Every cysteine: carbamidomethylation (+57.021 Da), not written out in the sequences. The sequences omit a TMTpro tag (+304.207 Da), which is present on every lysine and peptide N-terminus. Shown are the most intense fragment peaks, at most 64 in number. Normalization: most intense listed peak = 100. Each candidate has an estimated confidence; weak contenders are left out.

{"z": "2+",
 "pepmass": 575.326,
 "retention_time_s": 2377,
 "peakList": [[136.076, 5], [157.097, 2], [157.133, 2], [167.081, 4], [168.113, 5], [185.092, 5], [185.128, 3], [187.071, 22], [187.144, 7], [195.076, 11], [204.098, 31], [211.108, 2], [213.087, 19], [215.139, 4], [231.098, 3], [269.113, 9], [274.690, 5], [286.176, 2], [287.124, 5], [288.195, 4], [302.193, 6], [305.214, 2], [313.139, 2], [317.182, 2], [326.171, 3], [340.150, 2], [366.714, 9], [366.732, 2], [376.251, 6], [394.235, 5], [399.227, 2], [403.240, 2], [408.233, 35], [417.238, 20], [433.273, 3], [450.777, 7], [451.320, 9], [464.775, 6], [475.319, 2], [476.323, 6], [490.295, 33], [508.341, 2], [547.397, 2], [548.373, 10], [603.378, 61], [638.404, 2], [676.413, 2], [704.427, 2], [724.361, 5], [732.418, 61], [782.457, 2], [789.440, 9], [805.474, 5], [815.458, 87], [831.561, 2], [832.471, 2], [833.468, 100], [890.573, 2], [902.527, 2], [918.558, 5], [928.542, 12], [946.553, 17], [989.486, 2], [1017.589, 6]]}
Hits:
1) AGGIETIAN (0.99)
Backbone bonds with an ion: 8 of 8
Observed mass: 1148.637 Da
Residues whose order the peaks leave open: none
Peak labels: internal IA-CO at 157.133, internal IA at 185.128, y2-NH3 at 187.071, internal TI-CO at 187.144, y2 at 204.098, internal ET-H2O at 213.087, internal TI at 215.139, internal ET at 231.098, internal TIA at 286.176, whole tag at 305.214, y3 at 317.182, b1 at 376.251, b2 at 433.273, b3 at 490.295, b4 at 603.378, a5 at 704.427, b5 at 732.418, a6 at 805.474, b6-H2O at 815.458, b6 at 833.468, a7 at 918.558, b7-H2O at 928.542, b7 at 946.553, b8 at 1017.589

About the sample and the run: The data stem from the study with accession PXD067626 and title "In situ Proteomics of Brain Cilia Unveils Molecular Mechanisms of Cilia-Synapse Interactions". Origin (species): Mus musculus. Conditions of this sample: extract: streptavidin-enriched biotinylated proteins; fraction: fraction 3. The peptides come from proteins digested with trypsin. Fragmented by HCD.